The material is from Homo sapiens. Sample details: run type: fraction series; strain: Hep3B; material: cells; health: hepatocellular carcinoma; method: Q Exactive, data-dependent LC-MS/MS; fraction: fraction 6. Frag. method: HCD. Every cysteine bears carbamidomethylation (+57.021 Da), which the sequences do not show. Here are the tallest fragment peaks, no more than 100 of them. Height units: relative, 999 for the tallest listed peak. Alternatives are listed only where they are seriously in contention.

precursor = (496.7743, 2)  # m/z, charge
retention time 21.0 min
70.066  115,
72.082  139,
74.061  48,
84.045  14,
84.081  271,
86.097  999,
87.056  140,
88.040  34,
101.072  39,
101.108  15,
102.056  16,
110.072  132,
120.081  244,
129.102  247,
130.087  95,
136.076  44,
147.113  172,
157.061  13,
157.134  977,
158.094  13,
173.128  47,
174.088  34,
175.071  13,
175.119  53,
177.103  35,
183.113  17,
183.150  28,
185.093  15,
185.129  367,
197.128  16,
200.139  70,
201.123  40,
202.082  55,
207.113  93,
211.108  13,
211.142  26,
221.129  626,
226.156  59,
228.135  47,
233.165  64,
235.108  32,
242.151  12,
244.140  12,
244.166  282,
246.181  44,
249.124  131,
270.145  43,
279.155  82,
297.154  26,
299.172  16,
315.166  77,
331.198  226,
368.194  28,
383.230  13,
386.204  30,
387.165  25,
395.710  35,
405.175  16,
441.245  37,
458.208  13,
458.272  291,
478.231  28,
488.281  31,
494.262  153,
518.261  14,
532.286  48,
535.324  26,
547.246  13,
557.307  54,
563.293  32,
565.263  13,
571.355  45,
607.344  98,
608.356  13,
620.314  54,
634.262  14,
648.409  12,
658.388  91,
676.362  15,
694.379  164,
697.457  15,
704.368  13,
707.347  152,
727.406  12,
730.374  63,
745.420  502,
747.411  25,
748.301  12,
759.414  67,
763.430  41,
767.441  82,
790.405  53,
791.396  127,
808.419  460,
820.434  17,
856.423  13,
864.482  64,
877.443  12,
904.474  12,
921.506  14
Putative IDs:
  ALNSLYSPK, 99%
Calculated monoisotopic mass: 991.5338 Da
Bonds covered: 8 of 8
Source protein: DNA-dependent protein kinase catalytic subunit (PRKDC, P78527)
Organism: Homo sapiens
Neutral mass: 991.534 Da
Residues the ladder does not order: none
Fragment assignments: 70.066: immonium P, 84.081: immonium K-NH3, 86.097: immonium L/I, 87.056: immonium N, 101.108: immonium K, 129.102: y1-H2O, 130.087: y1-NH3, 136.076: immonium Y, 147.113: y1, 157.134: a2, 173.128: internal SL-CO, 174.088: internal NS-CO, 183.113: internal SL-H2O, 185.093: internal SP, 185.129: b2, 200.139: internal LN-CO, 201.123: internal SL, 202.082: internal NS, 226.156: y2-H2O, 228.135: internal LN, 244.166: y2, 297.154: internal LNS-H2O, 299.172: b3, 315.166: internal LNS, 331.198: y3, 368.194: b4-H2O, 386.204: b4, 395.710: y7-H2O^2, 478.231: internal NSLY, 494.262: y4, 607.344: y5, 676.362: y6-H2O, 694.379: y6, 790.405: y7-H2O, 791.396: y7-NH3, 808.419: y7, 904.474: y8-NH3, 921.506: y8